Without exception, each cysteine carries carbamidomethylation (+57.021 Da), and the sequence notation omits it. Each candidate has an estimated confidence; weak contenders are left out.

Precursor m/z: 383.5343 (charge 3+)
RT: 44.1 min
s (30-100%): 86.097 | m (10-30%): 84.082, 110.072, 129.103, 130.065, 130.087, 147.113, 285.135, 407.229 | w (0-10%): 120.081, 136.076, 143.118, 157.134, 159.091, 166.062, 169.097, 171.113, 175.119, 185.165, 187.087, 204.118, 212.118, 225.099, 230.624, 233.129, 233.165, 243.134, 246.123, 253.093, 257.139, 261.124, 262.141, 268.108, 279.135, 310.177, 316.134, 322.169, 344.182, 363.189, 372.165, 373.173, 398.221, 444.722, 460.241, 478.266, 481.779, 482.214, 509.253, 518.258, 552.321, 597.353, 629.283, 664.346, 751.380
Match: IFHSWAPYK
Estimated confidence: high, 99%
PTMs: none
Calculated monoisotopic mass: 1147.5815 Da
Mass error: -0.3 ppm
Bonds covered: 8 of 8
Protein match: Large ribosomal subunit assembly factor BipA (bipA, A1B997)
Peak annotations:
86.097: imm L/I
110.072: imm H
407.229: y3
285.135: internal FH
147.113: y1
129.103: y1-H2O
84.082: imm K-NH3
130.087: y1-NH3
120.081: imm F
233.129: internal PY-CO
751.380: y6
310.177: y2
257.139: internal FH-CO
136.076: imm Y
261.124: internal PY
478.266: y4
444.722: y7++
204.118: y3++
159.091: imm W
372.165: internal FHS
518.258: y8++
225.099: internal HS
398.221: b3
509.253: y8-H2O++
482.214: internal HSWA
664.346: y5
233.165: a2
169.097: internal AP

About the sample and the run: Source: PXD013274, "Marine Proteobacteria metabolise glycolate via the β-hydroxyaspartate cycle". Source species: Paracoccus denitrificans PD1222. Sample details: strain: PD1222; material: cells; time: mid-exponential phase; extract: SDS lysate, tryptic peptides (SP3). Digestion enzyme: trypsin. Which instrument? Q Exactive.